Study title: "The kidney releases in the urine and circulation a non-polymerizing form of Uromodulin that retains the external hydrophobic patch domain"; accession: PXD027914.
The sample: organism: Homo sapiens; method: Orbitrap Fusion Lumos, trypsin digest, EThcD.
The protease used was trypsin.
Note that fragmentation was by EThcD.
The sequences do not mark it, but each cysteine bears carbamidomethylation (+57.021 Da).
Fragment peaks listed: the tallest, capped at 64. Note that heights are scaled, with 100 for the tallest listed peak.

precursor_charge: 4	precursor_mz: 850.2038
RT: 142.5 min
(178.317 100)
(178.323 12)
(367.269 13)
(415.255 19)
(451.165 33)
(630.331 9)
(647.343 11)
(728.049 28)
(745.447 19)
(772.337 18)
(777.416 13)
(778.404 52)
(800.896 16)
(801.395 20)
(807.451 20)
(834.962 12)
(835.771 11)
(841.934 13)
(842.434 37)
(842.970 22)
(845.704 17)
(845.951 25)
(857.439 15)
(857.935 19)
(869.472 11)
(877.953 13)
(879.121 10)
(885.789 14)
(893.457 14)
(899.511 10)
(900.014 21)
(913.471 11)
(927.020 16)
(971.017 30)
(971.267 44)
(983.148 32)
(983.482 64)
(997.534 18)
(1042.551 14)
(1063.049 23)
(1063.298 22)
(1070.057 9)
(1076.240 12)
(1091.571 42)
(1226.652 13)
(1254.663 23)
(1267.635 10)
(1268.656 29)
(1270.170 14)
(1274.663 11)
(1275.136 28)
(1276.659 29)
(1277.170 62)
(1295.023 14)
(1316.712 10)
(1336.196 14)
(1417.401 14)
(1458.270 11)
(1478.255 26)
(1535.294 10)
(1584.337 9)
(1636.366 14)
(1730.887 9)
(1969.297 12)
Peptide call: VGVPNMYGLVQGEANAIAPGKAPLSSMSPTIVTK
Estimated confidence: probable, 90%
Modified residues: none
Chemical formula: C150H249N39O46S2
Monoisotopic mass: 3396.7785 Da
Precursor error: +2.2 ppm
Intensity explained: 20%
Cleavages seen: 11 of 33
Residues the ladder does not order: V1-N5, M6-N15, P19-K21, A22-S25, S28-T30, I31-V32, T33-K34
Annotated peaks: 745.447 [y7], 807.451 [y16^2+], 842.970 [y17^2+], 899.511 [y18^2+], 834.962 [z17^2+], 927.020 [z19^2+], 1458.270 [z29^2+], 1730.887 [c17], 1042.551 [c21^2+], 1226.652 [c25^2+], 1270.170 [c26^2+], 1478.255 [c30^2+], 1584.337 [c32^2+], 1316.712 [z13+1], 845.704 [parent-18^4+], 845.951 [parent-17^4+], 415.255 [int. TIVT]